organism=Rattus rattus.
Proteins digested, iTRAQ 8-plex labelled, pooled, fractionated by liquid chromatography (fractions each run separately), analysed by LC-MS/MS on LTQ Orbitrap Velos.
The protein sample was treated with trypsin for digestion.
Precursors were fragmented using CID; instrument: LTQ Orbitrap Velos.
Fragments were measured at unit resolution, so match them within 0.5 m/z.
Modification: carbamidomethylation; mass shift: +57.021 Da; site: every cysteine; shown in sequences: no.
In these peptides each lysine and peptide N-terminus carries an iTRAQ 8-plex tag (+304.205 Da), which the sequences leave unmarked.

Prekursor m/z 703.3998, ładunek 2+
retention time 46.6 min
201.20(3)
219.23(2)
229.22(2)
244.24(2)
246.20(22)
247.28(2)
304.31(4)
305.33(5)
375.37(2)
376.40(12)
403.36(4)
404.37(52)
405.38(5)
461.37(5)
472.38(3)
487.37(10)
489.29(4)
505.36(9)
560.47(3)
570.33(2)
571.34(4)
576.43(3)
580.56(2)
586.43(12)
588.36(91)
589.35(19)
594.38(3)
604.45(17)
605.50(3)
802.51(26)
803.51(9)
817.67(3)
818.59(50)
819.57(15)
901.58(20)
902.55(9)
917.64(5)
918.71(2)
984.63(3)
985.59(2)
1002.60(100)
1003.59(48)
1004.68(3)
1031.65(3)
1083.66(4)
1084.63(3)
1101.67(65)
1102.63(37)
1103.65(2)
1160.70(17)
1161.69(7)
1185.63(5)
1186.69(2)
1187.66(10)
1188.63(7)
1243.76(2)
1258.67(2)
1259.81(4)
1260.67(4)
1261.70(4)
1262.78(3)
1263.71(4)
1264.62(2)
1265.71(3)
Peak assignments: 246.20 [y2], 375.37 [y3], 489.29 [y4], 588.36 [y5], 802.51 [y7], 901.58 [y8], 1002.60 [y9], 404.37 [b1], 505.36 [b2], 604.45 [b3], 818.59 [b5], 917.64 [b6], 1031.65 [b7], 1160.70 [b8], 229.22 [y2-NH3], 472.38 [y4-NH3], 570.33 [y5-H2O], 571.34 [y5-NH3], 984.63 [y9-H2O], 487.37 [b2-H2O], 586.43 [b3-H2O], 376.40 [a1], 576.43 [a3], 405.38 [b1 iso1], 589.35 [y5 iso1], 605.50 [b3 iso1], 803.51 [y7 iso1], 819.57 [b5 iso1], 902.55 [y8 iso1], 918.71 [b6 iso1], 1003.59 [y9 iso1], 1161.69 [b8 iso1]
Leading candidate: VTVVDVNEAR
Probability correct: 0.99
Molecular formula: C53[13C]7H104N17[15N]O20 | Precursor error: -2.1 ppm | Share of listed intensity explained: 74% | Backbone bonds with an ion: 7 of 9 | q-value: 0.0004 | Source protein: UDP-glucose 6-dehydrogenase (Ugdh, O70199) | Location: 32-41 | Residues the ladder does not order: V4-D5, A9-R10